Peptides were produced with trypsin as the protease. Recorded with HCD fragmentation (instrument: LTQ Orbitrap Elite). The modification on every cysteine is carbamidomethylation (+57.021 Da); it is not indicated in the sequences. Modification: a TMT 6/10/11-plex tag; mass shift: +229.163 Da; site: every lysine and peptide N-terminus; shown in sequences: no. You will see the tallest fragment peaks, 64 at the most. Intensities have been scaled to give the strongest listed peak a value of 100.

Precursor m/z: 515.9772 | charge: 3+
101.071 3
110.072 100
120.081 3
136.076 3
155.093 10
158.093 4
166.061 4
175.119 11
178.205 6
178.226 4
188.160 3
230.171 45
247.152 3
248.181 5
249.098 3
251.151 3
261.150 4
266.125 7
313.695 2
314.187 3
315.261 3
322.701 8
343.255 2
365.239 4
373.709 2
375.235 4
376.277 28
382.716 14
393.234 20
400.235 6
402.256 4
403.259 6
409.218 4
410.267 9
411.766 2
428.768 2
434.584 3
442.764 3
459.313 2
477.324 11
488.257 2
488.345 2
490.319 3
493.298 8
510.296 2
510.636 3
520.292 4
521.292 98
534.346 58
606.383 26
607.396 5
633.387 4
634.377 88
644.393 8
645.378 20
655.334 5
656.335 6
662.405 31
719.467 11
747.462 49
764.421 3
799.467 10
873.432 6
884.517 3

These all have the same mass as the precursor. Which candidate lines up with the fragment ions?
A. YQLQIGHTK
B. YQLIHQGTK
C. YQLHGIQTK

Answer: B

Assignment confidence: firm, 99%
Explained peaks:
y1	376.277
y2	477.324
y3	534.346
y4	662.405
y5	799.467
y5²⁺	400.235
b1	393.234
b2	521.292
b3	634.377
b4	747.462
b5	884.517
b5²⁺	442.764
y2-H2O	459.313
y4-H2O	644.393
y4-NH3	645.378
y4-H2O²⁺	322.701
a1	365.239
a2	493.298
a3	606.383
a4	719.467
internal IH	251.151
internal HQ	266.125
imm. Q	101.071
imm. H	110.072
imm. Y	136.076
intact tag	230.171